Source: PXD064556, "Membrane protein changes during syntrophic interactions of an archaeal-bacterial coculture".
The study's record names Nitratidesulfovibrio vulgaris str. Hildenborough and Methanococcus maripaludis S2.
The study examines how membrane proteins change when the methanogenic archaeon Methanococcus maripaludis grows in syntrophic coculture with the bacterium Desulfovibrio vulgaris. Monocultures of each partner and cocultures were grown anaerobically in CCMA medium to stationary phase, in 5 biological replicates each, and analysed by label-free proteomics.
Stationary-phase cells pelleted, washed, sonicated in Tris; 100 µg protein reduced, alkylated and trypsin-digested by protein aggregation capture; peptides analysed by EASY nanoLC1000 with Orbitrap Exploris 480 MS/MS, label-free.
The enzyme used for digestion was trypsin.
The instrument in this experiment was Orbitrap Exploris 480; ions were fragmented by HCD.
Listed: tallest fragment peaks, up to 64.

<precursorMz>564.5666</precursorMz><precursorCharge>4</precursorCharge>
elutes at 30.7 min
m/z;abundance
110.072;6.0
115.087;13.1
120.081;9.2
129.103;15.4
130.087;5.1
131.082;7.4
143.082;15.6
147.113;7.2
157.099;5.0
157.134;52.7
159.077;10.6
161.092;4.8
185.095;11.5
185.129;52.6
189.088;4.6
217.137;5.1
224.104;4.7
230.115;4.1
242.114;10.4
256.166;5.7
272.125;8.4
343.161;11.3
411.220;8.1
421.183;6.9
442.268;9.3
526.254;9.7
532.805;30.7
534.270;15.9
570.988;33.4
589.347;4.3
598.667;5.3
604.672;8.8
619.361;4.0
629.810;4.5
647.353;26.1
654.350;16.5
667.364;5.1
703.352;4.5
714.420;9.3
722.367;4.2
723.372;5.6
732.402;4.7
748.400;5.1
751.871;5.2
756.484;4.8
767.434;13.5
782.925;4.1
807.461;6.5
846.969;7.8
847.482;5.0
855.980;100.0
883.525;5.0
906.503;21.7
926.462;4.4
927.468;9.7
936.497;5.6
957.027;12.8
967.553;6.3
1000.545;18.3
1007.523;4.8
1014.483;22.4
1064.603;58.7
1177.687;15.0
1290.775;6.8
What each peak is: 147.113 -> y1, 526.254 -> y4, 654.350 -> y5, 767.434 -> y6, 967.553 -> y8, 1064.603 -> y9, 532.805 -> y9++, 1177.687 -> y10, 589.347 -> y10++, 1290.775 -> y11, 714.420 -> y12++, 855.980 -> y15++, 570.988 -> y15+++, 906.503 -> y16++, 604.672 -> y16+++, 957.027 -> y17++, 1000.545 -> y18++, 667.364 -> y18+++, 185.129 -> b2, 256.166 -> b3, 129.103 -> y1-H2O, 130.087 -> y1-NH3, 846.969 -> y15-H2O++, 157.134 -> a2, 115.087 -> int. AA-CO, 131.082 -> int. AS-CO, 143.082 -> int. AA, 159.077 -> int. AS, 161.092 -> int. ST-CO, 189.088 -> int. ST, 230.115 -> int. AAS, 421.183 -> int. PGEH, 534.270 -> int. PGEHL, 647.353 -> int. PGEHLL, 110.072 -> imm. H
Leading candidate: IAASTTPGEHLLPSIIKDYTK
Estimated confidence: 99%
Monoisotopic mass: 2254.2209 Da; Bonds covered: 14 of 20; Protein: Transcriptional regulator, LysR Family Member (MMP1712, Q6LWJ7); Protein positions: 97-117; Taxon: Methanococcus maripaludis; Measured neutral mass: 2254.237 Da; Order taken from the database: I1-A2, P7-E9, S14-I15, D18-T20